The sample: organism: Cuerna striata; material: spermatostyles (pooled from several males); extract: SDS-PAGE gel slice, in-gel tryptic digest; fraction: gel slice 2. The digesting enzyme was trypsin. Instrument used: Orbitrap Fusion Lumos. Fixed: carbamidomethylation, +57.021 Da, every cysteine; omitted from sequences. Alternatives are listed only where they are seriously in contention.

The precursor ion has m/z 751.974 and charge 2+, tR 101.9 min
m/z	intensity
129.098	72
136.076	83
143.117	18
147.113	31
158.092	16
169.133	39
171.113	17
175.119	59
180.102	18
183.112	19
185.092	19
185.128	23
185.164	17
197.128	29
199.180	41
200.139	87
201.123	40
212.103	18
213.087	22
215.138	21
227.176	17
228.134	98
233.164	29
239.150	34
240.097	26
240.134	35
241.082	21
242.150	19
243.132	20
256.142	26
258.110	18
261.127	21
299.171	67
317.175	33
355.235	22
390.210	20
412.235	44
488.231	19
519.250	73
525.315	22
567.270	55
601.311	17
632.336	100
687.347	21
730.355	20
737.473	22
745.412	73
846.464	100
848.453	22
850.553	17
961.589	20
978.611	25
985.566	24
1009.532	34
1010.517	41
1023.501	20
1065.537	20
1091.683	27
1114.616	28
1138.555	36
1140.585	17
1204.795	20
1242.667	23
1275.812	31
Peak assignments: 147.113 (y1), 412.235 (y3), 525.315 (y4), 737.473 (y6), 850.553 (y7), 978.611 (y8), 1091.683 (y9), 1204.795 (y10), 1275.812 (y11), 228.134 (b2), 299.171 (b3), 961.589 (y8-NH3), 200.139 (a2), 355.235 (int. LLQ)
Peptide: NIALLQLLVLHQK
Match probability: 99%
Could also be: none
Elemental formula: C70H123N19O17
Theoretical neutral mass: 1501.9344 Da
Bond coverage: 9 of 12
Protein match: AAA+ ATPase domain-containing protein (g.36594, A0A1B6F584)
Observed mass: 1501.933 Da